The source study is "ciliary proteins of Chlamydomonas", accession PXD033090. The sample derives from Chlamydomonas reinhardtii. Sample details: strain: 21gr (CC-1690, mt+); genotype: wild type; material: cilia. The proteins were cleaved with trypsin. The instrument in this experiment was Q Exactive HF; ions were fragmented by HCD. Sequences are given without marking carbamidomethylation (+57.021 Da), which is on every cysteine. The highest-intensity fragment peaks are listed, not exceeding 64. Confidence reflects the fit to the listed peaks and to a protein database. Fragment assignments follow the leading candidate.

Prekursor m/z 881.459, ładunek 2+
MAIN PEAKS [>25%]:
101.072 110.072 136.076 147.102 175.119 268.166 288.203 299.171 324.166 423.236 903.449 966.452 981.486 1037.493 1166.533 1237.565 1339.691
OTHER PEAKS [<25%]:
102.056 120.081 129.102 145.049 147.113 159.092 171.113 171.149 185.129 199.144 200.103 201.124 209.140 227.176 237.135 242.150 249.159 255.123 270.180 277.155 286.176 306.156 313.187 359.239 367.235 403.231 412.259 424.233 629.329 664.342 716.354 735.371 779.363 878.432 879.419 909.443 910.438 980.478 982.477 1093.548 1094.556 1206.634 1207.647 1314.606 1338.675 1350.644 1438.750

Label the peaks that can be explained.
| m/z | ion |
|---|---|
| 175.12 | y(1)+ +R |
| 288.20 | y(2)+ +I |
| 403.23 | y(3)+ +D |
| 629.33 | y(5)+ +PE |
| 716.35 | y(6)+ +S |
| 879.42 | y(7)+ +Y |
| 966.45 | y(8)+ +S |
| 1037.49 | y(9)+ +A |
| 1166.53 | y(10)+ +E |
| 1237.57 | y(11)+ +A |
| 1350.64 | y(12)+ +L |
| 171.11 | b(2)+ +VA |
| 299.17 | b(3)+ +Q |
| 412.26 | b(4)+ +L |
| 313.19 | internal AQL |
| 101.07 | Q immonium |
| 102.06 | E immonium |
| 136.08 | Y immonium |

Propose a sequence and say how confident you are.
VAQLLAEASYSPEDIR
Probability: 0.99

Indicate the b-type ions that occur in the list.
b2, b3 and b4.

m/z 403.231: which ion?
It is y(3)+ at m/z 403.231: the last 3 residues (DIR), charge 1+.

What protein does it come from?
Uncharacterized protein (CHLRE_04g228550v5, A0A2K3DUU5), residues 2631 to 2646.

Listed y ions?
y1, y2, y3, y5, y6, y7, y8, y9, y10, y11 and y12.